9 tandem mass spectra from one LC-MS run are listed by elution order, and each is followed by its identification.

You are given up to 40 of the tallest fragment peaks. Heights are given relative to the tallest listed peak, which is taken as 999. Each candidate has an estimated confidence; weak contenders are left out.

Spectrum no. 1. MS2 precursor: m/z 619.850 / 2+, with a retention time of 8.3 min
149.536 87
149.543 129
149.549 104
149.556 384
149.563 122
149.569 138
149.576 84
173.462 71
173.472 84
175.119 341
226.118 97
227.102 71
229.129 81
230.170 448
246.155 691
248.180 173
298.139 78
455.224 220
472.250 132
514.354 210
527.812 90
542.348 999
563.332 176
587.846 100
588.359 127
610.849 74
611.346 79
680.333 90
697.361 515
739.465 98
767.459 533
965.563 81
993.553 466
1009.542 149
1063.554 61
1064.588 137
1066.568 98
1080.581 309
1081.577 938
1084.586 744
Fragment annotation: y1 +R (175.119) | y2 +A (246.155) | y4 +PE (472.250) | y6 +PQ (697.361) | y7^2 +K(+229.16) (527.812) | y8^2 +A (563.332) | b3 +(+42.01)-AAK(+229.16) (542.348) | b5 +PQ (767.459) | b7 +PE (993.553) | b8 +A (1064.588) | y2-17 (229.129) | y4-17 (455.224) | y6-17 (680.333) | a3 (514.354) | a5 (739.465) | a7 (965.563) | precursor-18^2 (610.849) | precursor-17^2 (611.346) | PQ internal (226.118) | PE internal (227.102) | PEA internal (298.139) | intact tag (230.170)
Leading candidate: (+42.01)-AAK(+229.16)PQPEAR [90%]
Intensity explained: 59%
Neutral mass: 1237.685 Da

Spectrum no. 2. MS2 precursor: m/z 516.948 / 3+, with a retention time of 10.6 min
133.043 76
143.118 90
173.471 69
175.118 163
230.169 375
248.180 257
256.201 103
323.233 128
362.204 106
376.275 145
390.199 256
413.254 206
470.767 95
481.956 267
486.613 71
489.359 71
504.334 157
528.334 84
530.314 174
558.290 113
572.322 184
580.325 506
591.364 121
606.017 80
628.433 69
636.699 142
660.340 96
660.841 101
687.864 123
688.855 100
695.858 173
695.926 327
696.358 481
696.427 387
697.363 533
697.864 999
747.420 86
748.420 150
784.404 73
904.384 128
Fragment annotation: y1 +R (175.118) | y3^2 +LK(+229.16) (323.233) | y8^2 (580.325) | b1 +(+229.16)-C(+57.02) (390.199) | b3 +PA (558.290) | b6 +C(+57.02)GE (904.384) | b8^2 +LK(+229.16) (687.864) | y3-17 (628.433) | a1 (362.204) | imm(C(cam)) (133.043) | intact tag (230.169)
Leading candidate: (+229.16)-C(+57.02)PAC(+57.02)GELK(+229.16)R [90%]
Intensity explained: 26%
Neutral mass: 1547.822 Da

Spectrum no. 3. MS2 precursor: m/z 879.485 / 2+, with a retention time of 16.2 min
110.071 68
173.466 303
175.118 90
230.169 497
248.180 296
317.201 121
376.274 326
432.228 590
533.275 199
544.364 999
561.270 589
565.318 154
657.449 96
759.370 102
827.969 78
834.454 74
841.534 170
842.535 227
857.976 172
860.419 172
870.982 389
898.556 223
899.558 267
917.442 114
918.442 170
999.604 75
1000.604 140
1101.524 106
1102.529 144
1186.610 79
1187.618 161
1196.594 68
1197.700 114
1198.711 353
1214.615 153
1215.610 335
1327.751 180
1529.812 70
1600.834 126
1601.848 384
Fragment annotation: y1 +K(+229.16) (376.274) | y3 +PA (544.364) | y4 +L (657.449) | y6 +PS (841.534) | y7 +G (898.556) | y8 +T (999.604) | y10 +PT (1197.700) | b1 +(+229.16)-S (317.201) | b2 +D (432.228) | b3 +E (561.270) | b5 +PT (759.370) | b6 +T (860.419) | b7 +G (917.442) | b9 +PS (1101.524) | b10 +L (1214.615) | b10-18 (1196.594) | a3 (533.275) | a10 (1186.610) | intact tag (230.169) | b9 iso1 (1102.529)
Leading candidate: (+229.16)-SDEPTTGPSLPAK(+229.16) [99%]
Intensity explained: 55%
Neutral mass: 1756.955 Da

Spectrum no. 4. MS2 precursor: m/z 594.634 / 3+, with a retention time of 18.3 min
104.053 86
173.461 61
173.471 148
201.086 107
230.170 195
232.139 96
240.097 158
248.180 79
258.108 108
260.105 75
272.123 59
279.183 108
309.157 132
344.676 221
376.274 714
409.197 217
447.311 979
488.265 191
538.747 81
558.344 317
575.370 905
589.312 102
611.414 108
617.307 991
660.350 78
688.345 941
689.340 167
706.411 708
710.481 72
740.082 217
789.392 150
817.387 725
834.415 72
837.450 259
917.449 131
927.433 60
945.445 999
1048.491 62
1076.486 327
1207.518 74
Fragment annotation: y1 +K(+229.16) (376.274) | y2 +A (447.311) | y3 +Q (575.370) | y4 +M (706.411) | y5 +M (837.450) | b3 +(+229.16)-GSN (488.265) | b4 +E (617.307) | b5 +A (688.345) | b6 +E (817.387) | b7 +Q (945.445) | b8 +M (1076.486) | b9 +M (1207.518) | y3-17 (558.344) | b7-18 (927.433) | a4 (589.312) | a5 (660.350) | a6 (789.392) | a7 (917.449) | a8 (1048.491) | EA internal (201.086) | EQ-18 internal (240.097) | EQ internal (258.108) | QM internal (260.105) | imm(M) (104.053) | intact tag (230.170)
Leading candidate: (+229.16)-GSNEAEQMMQAK(+229.16) [99%]
Intensity explained: 84%
Neutral mass: 1780.880 Da

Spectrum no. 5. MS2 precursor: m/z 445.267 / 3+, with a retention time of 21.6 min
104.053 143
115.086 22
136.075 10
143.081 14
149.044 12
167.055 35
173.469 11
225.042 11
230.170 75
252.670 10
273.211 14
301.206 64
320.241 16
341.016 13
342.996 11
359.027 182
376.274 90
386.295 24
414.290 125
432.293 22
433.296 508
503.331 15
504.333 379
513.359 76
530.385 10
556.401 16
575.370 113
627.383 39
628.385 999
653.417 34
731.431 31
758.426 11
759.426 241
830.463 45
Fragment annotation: y1 +K(+229.16) (376.274) | y2 +G (433.296) | y3 +A (504.333) | y3^2 (252.670) | y4 +A (575.370) | b1 +(+229.16)-A (301.206) | b2 +I (414.290) | b3 +V (513.359) | b4 +D (628.385) | b5 +M (759.426) | b6 +A (830.463) | a1 (273.211) | a2 (386.295) | a5 (731.431) | AA-28 internal (115.086) | AA internal (143.081) | imm(M) (104.053) | intact tag (230.170)
Leading candidate: (+229.16)-AIVDMAAGK(+229.16) [99%]
Intensity explained: 87%
Neutral mass: 1332.779 Da

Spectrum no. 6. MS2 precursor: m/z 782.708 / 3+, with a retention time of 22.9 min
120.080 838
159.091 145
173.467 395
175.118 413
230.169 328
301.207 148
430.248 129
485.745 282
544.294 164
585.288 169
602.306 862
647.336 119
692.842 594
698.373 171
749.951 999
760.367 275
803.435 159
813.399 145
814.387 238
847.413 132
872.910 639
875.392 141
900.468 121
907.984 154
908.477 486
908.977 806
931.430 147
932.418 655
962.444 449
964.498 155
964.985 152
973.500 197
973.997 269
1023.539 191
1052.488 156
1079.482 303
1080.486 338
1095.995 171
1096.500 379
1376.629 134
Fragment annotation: y1 +R (175.118) | y5 (602.306) | y7 +PD (814.387) | y8^2 +R (485.745) | y11^2 +WID (692.842) | b4 (647.336) | b6 +AE (847.413) | b7 +D (962.444) | b10 +WID (1376.629) | b13^2 +RPD (872.910) | imm(W) (159.091) | intact tag (230.169)
Leading candidate: (+229.16)-TC(+57.02)VGAEDWIDRPDGPLC(+57.02)R [90%]
Intensity explained: 34%
Neutral mass: 2345.102 Da

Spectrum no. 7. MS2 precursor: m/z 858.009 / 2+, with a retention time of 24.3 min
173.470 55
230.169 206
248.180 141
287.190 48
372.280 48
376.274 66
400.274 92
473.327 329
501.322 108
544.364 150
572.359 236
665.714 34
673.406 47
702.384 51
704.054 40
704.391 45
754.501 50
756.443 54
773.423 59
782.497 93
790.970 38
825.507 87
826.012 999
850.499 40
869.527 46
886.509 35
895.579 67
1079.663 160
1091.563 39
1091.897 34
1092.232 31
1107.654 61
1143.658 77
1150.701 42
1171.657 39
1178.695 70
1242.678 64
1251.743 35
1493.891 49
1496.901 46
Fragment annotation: y1 +K(+229.16) (376.274) | y2 +P (473.327) | y3 +A (544.364) | y4 +E (673.406) | y8 (1143.658) | b1 +(+229.16)-G (287.190) | b2 +I (400.274) | b3 +T (501.322) | b4 +A (572.359) | b6 +PI (782.497) | b7 +L (895.579) | b9 +M(+15.99)E (1171.657) | y5-64 (756.443) | y6-64 (869.527) | y8-64 (1079.663) | y9-64 (1150.701) | y10-64 (1251.743) | b9-64 (1107.654) | b10-64 (1178.695) | a2 (372.280) | a6 (754.501) | precursor-64^2 (826.012) | intact tag (230.169)
Leading candidate: (+229.16)-GITAPILM(+15.99)EAPK(+229.16) [99%]
Intensity explained: 78%
Neutral mass: 1714.003 Da

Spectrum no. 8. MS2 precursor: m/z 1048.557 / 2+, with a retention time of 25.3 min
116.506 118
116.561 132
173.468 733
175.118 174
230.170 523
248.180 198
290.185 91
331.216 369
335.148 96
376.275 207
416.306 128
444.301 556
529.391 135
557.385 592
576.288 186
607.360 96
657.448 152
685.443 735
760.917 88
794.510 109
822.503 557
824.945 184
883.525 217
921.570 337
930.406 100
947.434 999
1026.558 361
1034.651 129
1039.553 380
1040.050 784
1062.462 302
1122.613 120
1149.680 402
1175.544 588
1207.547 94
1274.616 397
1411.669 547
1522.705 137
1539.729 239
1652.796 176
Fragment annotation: y1 +R (175.118) | y2 +C(+57.02) (335.148) | y4 +QI (576.288) | y7 +NQE (947.434) | y8 +D (1062.462) | y9 +L (1175.544) | y10 +V (1274.616) | y11 +H (1411.669) | y12 +Q (1539.729) | b1 +(+229.16)-T (331.216) | b2 +L (444.301) | b3 +L (557.385) | b4 +Q (685.443) | b5 +H (822.503) | b6 +V (921.570) | b7 +L (1034.651) | b8 +D (1149.680) | b11^2 +NQE (760.917) | b12^2 +Q (824.945) | y7-17 (930.406) | y12-17 (1522.705) | a2 (416.306) | a3 (529.391) | a4 (657.448) | a5 (794.510) | precursor-18^2 (1039.553) | precursor-17^2 (1040.050) | intact tag (230.170)
Leading candidate: (+229.16)-TLLQHVLDNQEQIC(+57.02)R [99%]
Intensity explained: 80%
Neutral mass: 2095.099 Da

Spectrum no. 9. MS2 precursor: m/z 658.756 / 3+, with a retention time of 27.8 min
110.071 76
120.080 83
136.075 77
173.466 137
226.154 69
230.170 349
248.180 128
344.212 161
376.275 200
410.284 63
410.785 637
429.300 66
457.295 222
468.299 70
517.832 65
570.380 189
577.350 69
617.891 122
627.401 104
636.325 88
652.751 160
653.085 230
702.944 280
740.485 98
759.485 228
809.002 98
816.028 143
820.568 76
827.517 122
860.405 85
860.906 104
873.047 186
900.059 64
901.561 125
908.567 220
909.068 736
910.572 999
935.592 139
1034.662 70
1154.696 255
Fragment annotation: y1 +K(+229.16) (376.275) | y3 +SK(+229.16) (820.568) | y3^2 (410.785) | y4 +D (935.592) | y4^2 (468.299) | y5 +V (1034.662) | y5^2 (517.832) | y7^2 +SL (617.891) | y9^2 +GL (702.944) | y10^2 +L (759.485) | y11^2 +L (816.028) | b1 +(+229.16)-N (344.212) | b2 +L (457.295) | b3 +L (570.380) | b4 +G (627.401) | b5 +L (740.485) | b6 +S (827.517) | b9 +LVD (1154.696) | a2 (429.300) | precursor-18^3 (652.751) | precursor-17^3 (653.085) | intact tag (230.170)
Leading candidate: (+229.16)-NLLGLSLVDSK(+229.16)K(+229.16) [99%]
Intensity explained: 54%
Neutral mass: 1973.246 Da

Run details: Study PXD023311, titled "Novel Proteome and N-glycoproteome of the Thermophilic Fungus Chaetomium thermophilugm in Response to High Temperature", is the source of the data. The sample was prepared from Thermochaetoides thermophila. Experimental condition: strain: CGMCC 3.17990; material: mycelium; medium: CCM medium; time: 3 days growth; temperature: 30, 50 and 55 °C mixed in one TMT set; fraction: 11. Cleavage enzyme: trypsin. Setup: Q Exactive Plus, HCD.